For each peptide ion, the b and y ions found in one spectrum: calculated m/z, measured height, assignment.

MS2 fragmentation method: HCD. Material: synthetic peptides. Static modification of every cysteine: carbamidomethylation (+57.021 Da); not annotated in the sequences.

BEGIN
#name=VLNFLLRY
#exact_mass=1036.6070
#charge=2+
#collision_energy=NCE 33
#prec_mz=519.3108
938.5458=19 = y7
825.4617=100 = y6
711.4188=25 = y5
564.3504=22 = y4
451.2664=16 = y3
338.1823=4 = y2
327.2027=6 = b3
213.1598=18 = b2
182.0812=22 = y1
END

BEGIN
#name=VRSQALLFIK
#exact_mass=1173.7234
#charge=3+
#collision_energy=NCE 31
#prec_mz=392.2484
768.4727=3 = b7
704.4705=6 = y6
655.3886=24 = b6
633.4334=15 = y5
542.3045=100 = b5
538.3348=2 = y9²⁺
520.3494=53 = y4
471.2674=54 = b4
407.2653=44 = y3
343.2088=8 = b3
271.6559=6 = b5²⁺
260.6783=2 = y4²⁺
260.1969=47 = y2
256.1768=8 = b2
236.1373=6 = b4²⁺
147.1128=42 = y1
END

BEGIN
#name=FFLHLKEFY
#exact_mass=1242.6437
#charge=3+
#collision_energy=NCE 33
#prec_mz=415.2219
949.5142=2 = y7
915.5087=9 = b7
836.4301=28 = y6
786.4661=5 = b6
699.3712=28 = y5
658.3712=6 = b5
586.2871=34 = y4
548.7949=10 = y8²⁺
545.2871=8 = b4
531.7922=2 = b8²⁺
475.2607=19 = y7²⁺
458.2580=11 = b7²⁺
458.1922=3 = y3
418.7187=100 = y6²⁺
408.2282=2 = b3
393.7367=6 = b6²⁺
329.1496=24 = y2
295.1441=16 = b2
273.1472=1 = b4²⁺
182.0812=95 = y1
END